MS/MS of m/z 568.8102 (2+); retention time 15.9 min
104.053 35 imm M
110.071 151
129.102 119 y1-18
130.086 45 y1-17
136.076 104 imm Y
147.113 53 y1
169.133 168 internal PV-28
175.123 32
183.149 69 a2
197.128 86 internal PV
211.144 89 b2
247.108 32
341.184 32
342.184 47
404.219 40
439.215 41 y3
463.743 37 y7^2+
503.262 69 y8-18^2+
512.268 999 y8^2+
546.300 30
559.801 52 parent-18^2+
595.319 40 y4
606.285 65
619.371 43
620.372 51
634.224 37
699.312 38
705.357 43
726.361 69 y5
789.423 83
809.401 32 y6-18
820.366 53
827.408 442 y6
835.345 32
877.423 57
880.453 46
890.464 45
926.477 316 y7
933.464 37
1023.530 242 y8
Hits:
- IPVTMRYEK, confident, 99%
Modified residues: none; Formula: C51H85N13O14S; Precursor mass error: -0.1 ppm; Cleavages seen: 7 of 8; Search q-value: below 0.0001; Protein: Probable dual-specificity RNA methyltransferase RlmN (rlmN, B2UNF2); Species: Akkermansia muciniphila; Neutral mass: 1135.606 Da

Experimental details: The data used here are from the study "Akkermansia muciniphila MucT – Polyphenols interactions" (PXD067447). Source organism: Akkermansia muciniphila ATCC BAA-835. Digestion protease: trypsin. Data were collected with HCD fragmentation on Orbitrap Exploris 480.